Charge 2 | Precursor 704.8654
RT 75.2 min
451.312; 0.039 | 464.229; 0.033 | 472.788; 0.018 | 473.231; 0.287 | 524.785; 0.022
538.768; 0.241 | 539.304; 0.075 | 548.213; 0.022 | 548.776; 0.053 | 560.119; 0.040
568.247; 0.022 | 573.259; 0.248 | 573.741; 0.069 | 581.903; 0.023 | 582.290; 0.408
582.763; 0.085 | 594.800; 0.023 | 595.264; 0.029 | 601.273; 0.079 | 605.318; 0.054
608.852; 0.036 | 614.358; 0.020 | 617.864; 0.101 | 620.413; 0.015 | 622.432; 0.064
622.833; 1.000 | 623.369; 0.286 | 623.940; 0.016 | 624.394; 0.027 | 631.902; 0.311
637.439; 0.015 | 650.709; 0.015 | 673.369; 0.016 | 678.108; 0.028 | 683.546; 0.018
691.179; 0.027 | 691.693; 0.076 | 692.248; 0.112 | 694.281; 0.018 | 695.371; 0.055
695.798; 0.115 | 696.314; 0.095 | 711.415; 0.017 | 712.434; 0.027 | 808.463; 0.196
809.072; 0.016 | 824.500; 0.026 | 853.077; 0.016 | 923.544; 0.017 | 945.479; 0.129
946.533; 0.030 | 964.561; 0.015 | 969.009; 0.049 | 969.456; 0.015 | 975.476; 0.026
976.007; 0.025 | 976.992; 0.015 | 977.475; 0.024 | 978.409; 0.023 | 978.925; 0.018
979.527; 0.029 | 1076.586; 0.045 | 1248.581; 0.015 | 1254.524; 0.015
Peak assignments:
464.23,y(4)
601.27,y(5) +H
975.48,y(8) +NFL
695.37,b(3) +(+304.21)-ENF
808.46,b(4) +L
945.48,b(5) +H
1076.59,b(6) +M
538.77,b(6)^2
582.29,b(7)^2 +S
622.83,b(8)-H2O^2
Peptide call: (+304.21)-ENFLHMSVQ
Conf.: high
PTMs: a TMTpro tag on the N-terminus; Molecular formula: C56[13C]7H98N14[15N]2O18S; Calculated mass: 1407.7141 Da; Matched intensity: 43%; Backbone bonds with an ion: 6 of 8; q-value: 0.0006; Measured neutral mass: 1407.716 Da

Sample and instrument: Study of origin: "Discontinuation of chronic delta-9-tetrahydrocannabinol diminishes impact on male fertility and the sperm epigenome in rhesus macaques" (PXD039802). The sample was obtained from Macaca mulatta. Adult male rhesus macaques consumed daily THC edibles with stepwise dose increases, then stopped THC; each animal served as its own control. Seminal fluid was sampled before THC, at moderate and heavy THC doses, and after discontinuation, and compared by TMT quantitative proteomics. Sample details: run type: fraction series; material: seminal fluid; mixed conditions: pre-THC, moderate THC, heavy THC and post-discontinuation samples plus pooled reference. Proteolysis: trypsin. The data come from Orbitrap Fusion.